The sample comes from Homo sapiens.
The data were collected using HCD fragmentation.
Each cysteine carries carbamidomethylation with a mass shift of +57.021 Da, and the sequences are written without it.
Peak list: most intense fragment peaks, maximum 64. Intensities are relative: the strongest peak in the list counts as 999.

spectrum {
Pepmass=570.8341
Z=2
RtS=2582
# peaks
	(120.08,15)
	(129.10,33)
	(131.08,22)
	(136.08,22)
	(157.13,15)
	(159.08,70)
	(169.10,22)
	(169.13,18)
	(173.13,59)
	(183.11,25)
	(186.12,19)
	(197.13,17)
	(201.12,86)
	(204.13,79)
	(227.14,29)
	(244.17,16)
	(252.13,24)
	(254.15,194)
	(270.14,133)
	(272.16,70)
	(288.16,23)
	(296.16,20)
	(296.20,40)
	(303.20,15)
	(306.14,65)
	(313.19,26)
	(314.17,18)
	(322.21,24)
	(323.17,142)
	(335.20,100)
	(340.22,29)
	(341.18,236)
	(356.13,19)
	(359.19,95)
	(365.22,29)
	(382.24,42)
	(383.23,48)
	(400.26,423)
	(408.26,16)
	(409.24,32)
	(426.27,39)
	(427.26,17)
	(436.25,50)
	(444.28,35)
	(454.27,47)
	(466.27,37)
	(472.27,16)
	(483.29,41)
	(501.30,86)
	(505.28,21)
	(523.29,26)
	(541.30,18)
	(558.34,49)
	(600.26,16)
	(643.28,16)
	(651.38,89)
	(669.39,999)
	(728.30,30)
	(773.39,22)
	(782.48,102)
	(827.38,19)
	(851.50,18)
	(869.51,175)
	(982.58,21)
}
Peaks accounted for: 204.13 -> y2; 303.20 -> y3; 400.26 -> y4; 501.30 -> y5; 669.39 -> y7; 335.20 -> y7++; 782.48 -> y8; 869.51 -> y9; 982.58 -> y10; 159.08 -> b2; 272.16 -> b3; 359.19 -> b4; 472.27 -> b5; 129.10 -> y1-H2O; 186.12 -> y2-H2O; 382.24 -> y4-H2O; 383.23 -> y4-NH3; 483.29 -> y5-H2O; 651.38 -> y7-H2O; 851.50 -> y9-H2O; 254.15 -> b3-H2O; 341.18 -> b4-H2O; 454.27 -> b5-H2O; 131.08 -> a2; 244.17 -> a3; 444.28 -> a5; 169.10 -> int PA; 169.13 -> int PV-CO; 173.13 -> int SL-CO; 183.11 -> int SL-H2O; 197.13 -> int PV; 201.12 -> int SL; 252.13 -> int PAT-H2O; 270.14 -> int PAT; 288.16 -> int SLS; 466.27 -> int PATPV; 523.29 -> int PATPVG
Likeliest peptide: ASLSLPATPVGK [very high, 99%]
Calculated mass: 1139.6550 Da
Precursor mass error: -1.2 ppm
Matched intensity: 81%
Backbone bonds with an ion: 8 of 11
Protein: Nuclear distribution protein nudE-like 1 (NDEL1, Q9GZM8)
Position in protein: 212-223
Neutral mass: 1139.654 Da
Residues the ladder does not order: A1-S2, P6-A7, G11-K12